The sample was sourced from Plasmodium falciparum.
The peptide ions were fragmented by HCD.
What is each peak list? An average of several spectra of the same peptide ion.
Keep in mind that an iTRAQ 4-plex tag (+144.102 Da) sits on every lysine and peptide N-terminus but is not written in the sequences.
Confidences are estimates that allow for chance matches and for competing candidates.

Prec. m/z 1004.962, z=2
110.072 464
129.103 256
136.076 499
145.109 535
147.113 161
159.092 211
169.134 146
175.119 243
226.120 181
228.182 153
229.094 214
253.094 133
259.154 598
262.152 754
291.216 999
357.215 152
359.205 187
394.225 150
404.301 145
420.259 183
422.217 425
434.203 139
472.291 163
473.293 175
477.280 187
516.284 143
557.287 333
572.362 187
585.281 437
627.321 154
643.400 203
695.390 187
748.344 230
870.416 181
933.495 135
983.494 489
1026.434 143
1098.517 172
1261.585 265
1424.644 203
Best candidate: NYYYYDINELHDSR
Confidence: 99%
Modified residues: only the fixed ones
Calculated mass: 2007.9085 Da
Cleavages seen: 10 of 13
Residues the ladder does not order: N8-E9, L10-D12
Peak labels: H immonium (110.072), Y immonium (136.076), tag ion (145.109), y1+ (175.119), internal HD (253.094), b1+ (259.154), y2+ (262.152), a2+ (394.225), b2+ (422.217), a3+ (557.287), b3+ (585.281), y5+ (627.321), b4+ (748.344), y7+ (870.416), y8+ (983.494), b6+ (1026.434), y9+ (1098.517), y10+ (1261.585), y11+ (1424.644)